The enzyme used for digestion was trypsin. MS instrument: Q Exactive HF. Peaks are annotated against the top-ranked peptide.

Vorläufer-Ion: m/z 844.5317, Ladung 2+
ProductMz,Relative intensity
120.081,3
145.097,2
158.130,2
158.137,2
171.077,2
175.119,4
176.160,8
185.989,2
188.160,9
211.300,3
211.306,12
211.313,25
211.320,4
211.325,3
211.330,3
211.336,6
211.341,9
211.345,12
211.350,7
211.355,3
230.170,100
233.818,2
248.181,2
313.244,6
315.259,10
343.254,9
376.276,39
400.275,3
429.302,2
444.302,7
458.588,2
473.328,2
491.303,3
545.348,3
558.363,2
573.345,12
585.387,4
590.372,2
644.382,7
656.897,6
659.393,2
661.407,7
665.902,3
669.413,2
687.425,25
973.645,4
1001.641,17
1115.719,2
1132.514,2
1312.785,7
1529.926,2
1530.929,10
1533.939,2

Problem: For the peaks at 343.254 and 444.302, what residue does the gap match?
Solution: gap=101.048; residue=threonine (T); residue mass=101.048

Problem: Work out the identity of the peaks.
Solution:
376.276 → y1
491.303 → y2
590.372 → y3
687.425 → y4
1115.719 → y6
558.363 → y6²⁺
343.254 → b1
444.302 → b2
573.345 → b3
644.382 → b4
1001.641 → b5
1312.785 → b8
656.897 → b8²⁺
669.413 → y4-H2O
315.259 → a1
545.348 → a3
973.645 → a5
659.393 → int(TEAK[TMT6plex])
230.170 → cleaved tag

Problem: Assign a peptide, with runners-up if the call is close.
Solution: [TMT6plex]-LTEAK[TMT6plex]PVDK[TMT6plex] 0.99

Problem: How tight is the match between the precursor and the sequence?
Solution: That is an error of 0.0 ppm, since the calculated m/z is 844.5317.

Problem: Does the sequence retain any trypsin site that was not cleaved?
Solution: No missed sites.

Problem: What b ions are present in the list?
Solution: b1, b2, b3, b4, b5 and b8.

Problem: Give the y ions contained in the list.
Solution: y1, y2, y3, y4 and y6.